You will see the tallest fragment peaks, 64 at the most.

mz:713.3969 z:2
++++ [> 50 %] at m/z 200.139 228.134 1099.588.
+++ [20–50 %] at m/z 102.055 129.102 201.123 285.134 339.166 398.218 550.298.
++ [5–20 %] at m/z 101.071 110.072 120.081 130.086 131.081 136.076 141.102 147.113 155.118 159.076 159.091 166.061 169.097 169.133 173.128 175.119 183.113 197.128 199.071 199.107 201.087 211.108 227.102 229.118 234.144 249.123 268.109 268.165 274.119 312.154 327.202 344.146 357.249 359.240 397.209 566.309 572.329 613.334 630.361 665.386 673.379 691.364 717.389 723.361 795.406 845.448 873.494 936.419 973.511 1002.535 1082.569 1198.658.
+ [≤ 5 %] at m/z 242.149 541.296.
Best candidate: NIVPETVTHLFR
Assignment confidence: very high
Could also be: none found
Chemical formula: C65H104N18O18 | Bonds covered: 7 of 11 | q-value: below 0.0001 | Observed mass: 1424.779 Da
Identified fragments:
* 102.055 = immonium E
* 110.072 = immonium H
* 120.081 = immonium F
* 169.133 = int(VP-CO)
* 173.128 = int(TV-CO)
* 175.119 = y1
* 183.113 = int(TV-H2O)
* 197.128 = int(VP)
* 199.107 = int(PE-CO)
* 200.139 = a2
* 201.123 = int(TV)
* 211.108 = b2-NH3
* 227.102 = int(PE)
* 228.134 = b2
* 327.202 = b3
* 398.218 = int(HLF)
* 541.296 = y9-H2O²⁺
* 550.298 = y9²⁺
* 572.329 = y4
* 673.379 = y5
* 873.494 = y7
* 973.511 = b9-H2O
* 1002.535 = y8
* 1082.569 = y9-NH3
* 1099.588 = y9
* 1198.658 = y10

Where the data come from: The sample is from Drosophila melanogaster. The protease here was trypsin. Fragmentation was carried out by HCD, with Q Exactive as the instrument.